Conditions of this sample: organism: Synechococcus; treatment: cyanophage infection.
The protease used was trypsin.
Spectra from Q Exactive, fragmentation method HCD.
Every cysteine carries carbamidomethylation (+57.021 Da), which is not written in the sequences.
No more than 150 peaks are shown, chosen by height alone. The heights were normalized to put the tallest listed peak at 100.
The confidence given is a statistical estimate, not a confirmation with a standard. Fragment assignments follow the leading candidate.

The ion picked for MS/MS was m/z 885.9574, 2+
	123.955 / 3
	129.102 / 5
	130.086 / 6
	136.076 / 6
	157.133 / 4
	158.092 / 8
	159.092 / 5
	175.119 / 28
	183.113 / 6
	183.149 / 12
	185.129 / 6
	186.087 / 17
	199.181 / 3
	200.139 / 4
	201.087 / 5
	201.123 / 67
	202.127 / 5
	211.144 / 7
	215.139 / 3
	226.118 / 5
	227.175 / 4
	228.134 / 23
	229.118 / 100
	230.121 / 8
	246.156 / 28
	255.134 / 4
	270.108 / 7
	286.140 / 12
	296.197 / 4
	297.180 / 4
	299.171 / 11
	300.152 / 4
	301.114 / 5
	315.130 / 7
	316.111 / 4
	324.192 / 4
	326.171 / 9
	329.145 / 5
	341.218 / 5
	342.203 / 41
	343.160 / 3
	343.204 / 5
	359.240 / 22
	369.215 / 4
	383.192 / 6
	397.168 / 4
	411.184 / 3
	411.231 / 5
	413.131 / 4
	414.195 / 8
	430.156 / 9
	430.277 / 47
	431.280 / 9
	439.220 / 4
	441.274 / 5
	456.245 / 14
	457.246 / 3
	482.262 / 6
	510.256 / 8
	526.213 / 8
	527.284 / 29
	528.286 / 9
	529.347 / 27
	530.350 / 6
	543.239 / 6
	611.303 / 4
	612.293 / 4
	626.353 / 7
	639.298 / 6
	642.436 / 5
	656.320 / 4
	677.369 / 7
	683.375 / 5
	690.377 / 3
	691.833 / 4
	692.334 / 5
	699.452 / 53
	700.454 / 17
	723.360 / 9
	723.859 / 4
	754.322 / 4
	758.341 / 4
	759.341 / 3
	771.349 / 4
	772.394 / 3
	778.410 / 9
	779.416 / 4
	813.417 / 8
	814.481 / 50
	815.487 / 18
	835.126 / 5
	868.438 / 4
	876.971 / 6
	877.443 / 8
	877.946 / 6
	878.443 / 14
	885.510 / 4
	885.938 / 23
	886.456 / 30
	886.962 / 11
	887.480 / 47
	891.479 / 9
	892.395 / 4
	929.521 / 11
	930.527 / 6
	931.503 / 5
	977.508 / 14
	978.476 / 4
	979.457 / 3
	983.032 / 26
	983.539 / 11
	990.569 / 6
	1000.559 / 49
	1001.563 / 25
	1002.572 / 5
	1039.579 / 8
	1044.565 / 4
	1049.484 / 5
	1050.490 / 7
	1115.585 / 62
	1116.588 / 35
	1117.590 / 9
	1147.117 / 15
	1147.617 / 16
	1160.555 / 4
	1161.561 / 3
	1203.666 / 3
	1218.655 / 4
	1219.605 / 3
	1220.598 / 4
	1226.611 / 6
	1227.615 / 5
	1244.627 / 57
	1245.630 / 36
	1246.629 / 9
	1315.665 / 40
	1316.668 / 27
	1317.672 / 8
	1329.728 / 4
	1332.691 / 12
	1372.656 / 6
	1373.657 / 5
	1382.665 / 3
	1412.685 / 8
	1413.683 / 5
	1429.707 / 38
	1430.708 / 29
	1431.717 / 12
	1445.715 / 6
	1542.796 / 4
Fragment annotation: no assignments
Likeliest peptide: none found